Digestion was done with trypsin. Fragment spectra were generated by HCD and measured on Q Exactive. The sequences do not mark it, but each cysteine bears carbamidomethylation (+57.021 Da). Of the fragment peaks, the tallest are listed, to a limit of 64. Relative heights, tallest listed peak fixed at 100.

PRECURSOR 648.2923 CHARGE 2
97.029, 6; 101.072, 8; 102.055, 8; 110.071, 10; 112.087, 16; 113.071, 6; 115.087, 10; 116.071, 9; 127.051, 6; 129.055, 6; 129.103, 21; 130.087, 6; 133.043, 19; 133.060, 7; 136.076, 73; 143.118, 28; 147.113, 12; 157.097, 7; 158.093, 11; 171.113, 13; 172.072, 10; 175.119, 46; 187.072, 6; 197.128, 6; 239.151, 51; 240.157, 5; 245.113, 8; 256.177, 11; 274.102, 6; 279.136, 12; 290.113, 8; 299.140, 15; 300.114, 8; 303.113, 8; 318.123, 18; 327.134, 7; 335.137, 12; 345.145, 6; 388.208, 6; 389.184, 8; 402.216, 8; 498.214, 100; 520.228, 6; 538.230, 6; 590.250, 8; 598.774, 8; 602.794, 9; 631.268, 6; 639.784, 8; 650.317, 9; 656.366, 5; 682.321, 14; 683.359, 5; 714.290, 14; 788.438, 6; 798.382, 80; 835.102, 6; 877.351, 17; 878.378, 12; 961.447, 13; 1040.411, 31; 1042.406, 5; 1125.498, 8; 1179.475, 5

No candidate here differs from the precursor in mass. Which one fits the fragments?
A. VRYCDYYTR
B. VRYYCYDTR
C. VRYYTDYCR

VRYYTDYCR, listed as C.

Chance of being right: 90%
Ion assignments: immonium R-NH3 112.087, immonium C(cam) 133.043, immonium Y 136.076, y1-NH3 158.093, y1 175.119, b2-NH3 239.151, b2 256.177, internal YY-CO 299.140, y2-NH3 318.123, internal YY 327.134, b3-NH3 402.216, y3 498.214, y8-NH3(2+) 590.250, parent-NH3(2+) 639.784, b5 683.359, y5 714.290, b6 798.382, y6 877.351, b7 961.447, y7 1040.411